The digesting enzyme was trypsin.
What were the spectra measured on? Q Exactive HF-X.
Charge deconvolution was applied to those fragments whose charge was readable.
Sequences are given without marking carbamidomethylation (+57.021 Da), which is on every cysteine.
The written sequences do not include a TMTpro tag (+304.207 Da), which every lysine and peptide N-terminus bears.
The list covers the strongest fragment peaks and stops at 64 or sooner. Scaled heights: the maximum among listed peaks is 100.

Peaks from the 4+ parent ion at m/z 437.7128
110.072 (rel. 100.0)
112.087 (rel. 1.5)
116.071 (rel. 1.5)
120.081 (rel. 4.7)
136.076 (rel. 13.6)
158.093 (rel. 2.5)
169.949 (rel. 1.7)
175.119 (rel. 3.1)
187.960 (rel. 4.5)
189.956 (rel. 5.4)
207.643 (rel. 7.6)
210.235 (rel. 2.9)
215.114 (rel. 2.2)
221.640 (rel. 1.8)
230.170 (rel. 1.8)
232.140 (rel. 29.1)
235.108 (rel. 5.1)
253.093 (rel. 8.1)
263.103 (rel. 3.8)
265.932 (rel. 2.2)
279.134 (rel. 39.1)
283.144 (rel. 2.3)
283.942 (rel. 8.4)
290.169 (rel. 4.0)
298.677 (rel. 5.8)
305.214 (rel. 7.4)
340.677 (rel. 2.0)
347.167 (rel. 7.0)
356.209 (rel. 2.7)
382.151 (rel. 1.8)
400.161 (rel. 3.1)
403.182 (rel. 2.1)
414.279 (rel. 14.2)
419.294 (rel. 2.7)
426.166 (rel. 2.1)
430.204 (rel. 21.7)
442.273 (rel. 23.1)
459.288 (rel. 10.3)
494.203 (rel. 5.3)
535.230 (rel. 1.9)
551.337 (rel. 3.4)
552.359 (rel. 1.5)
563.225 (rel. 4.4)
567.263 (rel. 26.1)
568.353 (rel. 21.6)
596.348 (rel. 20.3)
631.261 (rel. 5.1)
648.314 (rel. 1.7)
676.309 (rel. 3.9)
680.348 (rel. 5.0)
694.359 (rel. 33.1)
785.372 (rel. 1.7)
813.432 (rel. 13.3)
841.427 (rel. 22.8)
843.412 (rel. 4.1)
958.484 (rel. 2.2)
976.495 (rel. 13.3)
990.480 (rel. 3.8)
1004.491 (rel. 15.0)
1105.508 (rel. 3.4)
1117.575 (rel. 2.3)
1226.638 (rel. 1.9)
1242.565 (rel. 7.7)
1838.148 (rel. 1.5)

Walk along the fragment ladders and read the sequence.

Precursor: m/z 437.7128; charge: 4+; neutral mass: 1746.822 Da.

From a start of water plus a proton (19.018), the y ions read from the C-terminal end:
y1 175.119: +156.101 = R
y2 232.140: +57.021 = G
y3 347.167: +115.027 = D
y4 494.203: +147.036 = M(+15.99)
y5 631.261: +137.058 = H
Step from the last y ion to MH+: 1116.57 = residues left unassigned

b series (read from the N-terminus; start 1.007, a proton):
b1 442.273: +441.266 = H with the terminal +304.21
b3 694.359: +252.086 = tentatively D + H, order unknown
b4 841.427: +147.068 = F
b5 1004.491: +163.064 = Y
b6 1117.575: +113.084 = L/I

That gives H<252.086>FYLHM(+15.99)DGR; these steps do not settle the rest. Any L could be I.

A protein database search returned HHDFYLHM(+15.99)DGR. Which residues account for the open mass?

Gap 252.086 -> HD (252.086)
The peptide's calculated mass is 1746.822 Da.

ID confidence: almost certain
Annotation: 110.072 is immonium H, 694.359 is b3+, 232.140 is y2+, 567.263 is y5-CH4SO+, 442.273 is b1+, 841.427 is b4+, 430.204 is y4-CH4SO+, 1004.491 is b5+, 414.279 is a1+, 136.076 is immonium Y, 976.495 is a5+, 813.432 is a4+, 253.093 is internal-HD, 1242.565 is y10-CH4SO+, 305.214 is tag ion, 347.167 is y3+, 494.203 is y4+, 235.108 is internal-DF-CO, 631.261 is y5+, 680.348 is y6-CH4SO+, 120.081 is immonium F, 563.225 is internal-HDFY, 843.412 is y7-CH4SO+, 290.169 is b2++, 263.103 is internal-DF, 990.480 is y8-CH4SO+, 551.337 is a2+, 1105.508 is y9-CH4SO+, 175.119 is y1+, 400.161 is internal-HDF, 158.093 is y1-NH3+, 1117.575 is b6+, 215.114 is y2-NH3+, 426.166 is internal-DFY, 221.640 is b1++, 112.087 is immonium R-NH3